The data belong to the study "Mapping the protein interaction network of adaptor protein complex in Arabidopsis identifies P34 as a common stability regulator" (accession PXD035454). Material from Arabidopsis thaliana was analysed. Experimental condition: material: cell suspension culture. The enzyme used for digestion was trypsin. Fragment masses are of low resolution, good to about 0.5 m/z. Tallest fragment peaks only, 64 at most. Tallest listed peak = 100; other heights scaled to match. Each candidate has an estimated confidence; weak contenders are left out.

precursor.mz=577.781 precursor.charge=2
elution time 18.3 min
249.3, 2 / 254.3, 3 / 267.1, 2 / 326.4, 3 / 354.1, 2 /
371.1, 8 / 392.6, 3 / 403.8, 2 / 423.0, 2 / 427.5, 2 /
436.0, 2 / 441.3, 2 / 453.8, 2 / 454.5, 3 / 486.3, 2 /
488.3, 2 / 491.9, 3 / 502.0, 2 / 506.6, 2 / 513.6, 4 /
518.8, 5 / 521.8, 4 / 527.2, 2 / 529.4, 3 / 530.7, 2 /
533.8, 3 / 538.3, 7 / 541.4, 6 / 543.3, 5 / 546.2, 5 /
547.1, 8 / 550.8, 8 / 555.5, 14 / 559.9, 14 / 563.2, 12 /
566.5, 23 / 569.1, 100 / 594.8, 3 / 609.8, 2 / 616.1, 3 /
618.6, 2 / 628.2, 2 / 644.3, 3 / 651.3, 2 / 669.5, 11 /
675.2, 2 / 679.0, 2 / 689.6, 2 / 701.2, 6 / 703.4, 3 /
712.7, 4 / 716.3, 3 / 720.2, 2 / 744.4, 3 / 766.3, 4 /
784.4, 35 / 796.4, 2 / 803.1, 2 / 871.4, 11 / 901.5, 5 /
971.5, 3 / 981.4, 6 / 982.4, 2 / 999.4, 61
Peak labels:
m/z 371.1: y3 +SQH
m/z 486.3: y4 +D
m/z 701.2: y6 +SQ
m/z 254.3: b2 +RP
m/z 541.4: b5 +SIS
m/z 669.5: b6 +Q
m/z 784.4: b7 +D
m/z 871.4: b8 +S
m/z 999.4: b9 +Q
m/z 267.1: y2-NH3
m/z 796.4: y7-H2O
m/z 651.3: b6-H2O
m/z 766.3: b7-H2O
m/z 569.1: p-H2O^2
Best hit: RPSISQDSQH
Certainty: 99%
Next best: nothing close
Matched intensity: 55%; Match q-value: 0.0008; Precursor neutral mass: 1153.547 Da; Stretches of unproven order: R1-P2, S3-I4